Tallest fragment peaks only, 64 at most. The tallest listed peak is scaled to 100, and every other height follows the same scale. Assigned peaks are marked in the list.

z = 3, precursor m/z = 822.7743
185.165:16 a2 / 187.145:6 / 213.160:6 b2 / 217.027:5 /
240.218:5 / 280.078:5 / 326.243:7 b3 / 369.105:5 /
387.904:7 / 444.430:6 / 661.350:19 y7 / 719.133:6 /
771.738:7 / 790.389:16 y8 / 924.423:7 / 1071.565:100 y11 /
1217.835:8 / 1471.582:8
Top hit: VLLLDDNGNVTLGAPAIEGASVEAK (prob. 0.60); other (prob. 0.40)
Observed mass: 2465.301 Da

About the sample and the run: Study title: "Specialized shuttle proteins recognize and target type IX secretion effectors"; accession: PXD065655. Taxonomy: Flavobacterium johnsoniae. Peptides were generated by digestion with trypsin. Instrument | Q Exactive Plus. Charge deconvolution was applied to those fragments whose charge was readable.